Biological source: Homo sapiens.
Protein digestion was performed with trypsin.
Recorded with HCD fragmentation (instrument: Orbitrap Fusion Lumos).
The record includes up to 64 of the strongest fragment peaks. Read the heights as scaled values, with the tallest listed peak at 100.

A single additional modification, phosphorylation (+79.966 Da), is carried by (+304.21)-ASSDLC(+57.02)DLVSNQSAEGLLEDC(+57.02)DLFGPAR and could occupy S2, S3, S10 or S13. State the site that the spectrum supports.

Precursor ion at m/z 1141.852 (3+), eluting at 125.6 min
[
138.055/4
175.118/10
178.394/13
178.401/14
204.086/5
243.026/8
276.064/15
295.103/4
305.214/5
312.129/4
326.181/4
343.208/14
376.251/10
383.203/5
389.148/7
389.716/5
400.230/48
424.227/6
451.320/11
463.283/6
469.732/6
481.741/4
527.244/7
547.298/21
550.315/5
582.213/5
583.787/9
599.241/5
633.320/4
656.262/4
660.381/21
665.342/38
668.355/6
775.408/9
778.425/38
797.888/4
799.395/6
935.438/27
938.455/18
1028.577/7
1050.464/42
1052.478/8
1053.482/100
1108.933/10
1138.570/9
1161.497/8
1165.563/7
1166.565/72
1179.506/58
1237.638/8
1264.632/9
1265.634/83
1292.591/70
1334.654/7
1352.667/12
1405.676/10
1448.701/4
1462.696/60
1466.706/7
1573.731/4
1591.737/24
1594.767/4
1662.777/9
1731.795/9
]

Site assignment: S13 ((+304.21)-ASSDLC(+57.02)DLVSNQS(+79.97)AEGLLEDC(+57.02)DLFGPAR). The assignment to S13 agrees with b10 at 1352.667, b11 at 1466.706 and b12 at 1594.767, while the assignment to S10 does not. The modification must be on S13, not on S3, to fit b7 at 1053.482, b8 at 1166.565 and b9 at 1265.634. The observation of b7 at 1053.482, b8 at 1166.565 and b9 at 1265.634 is consistent with S13 and inconsistent with S2.

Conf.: very high
Matched peaks: 175.118 [y1] | 276.064 [int C(+57.02)D] | 305.214 [whole tag] | 326.181 [y3-NH3] | 343.208 [y3] | 376.251 [b1] | 383.203 [y4-NH3] | 389.148 [int DLC(+57.02)] | 400.230 [y4] | 463.283 [b2] | 547.298 [y5] | 550.315 [b3] | 660.381 [y6] | 665.342 [b4] | 775.408 [y7] | 778.425 [b5] | 935.438 [y8] | 938.455 [b6] | 1050.464 [y9] | 1053.482 [b7] | 1138.570 [a8] | 1161.497 [y10-H2O] | 1166.565 [b8] | 1179.506 [y10] | 1237.638 [a9] | 1265.634 [b9] | 1292.591 [y11] | 1334.654 [b10-H2O] | 1352.667 [b10] | 1405.676 [y12] | 1448.701 [b11-H2O] | 1462.696 [y13] | 1466.706 [b11] | 1573.731 [y14-H2O] | 1591.737 [y14] | 1594.767 [b12] | 1662.777 [y15] | 1731.795 [y16-H3PO4]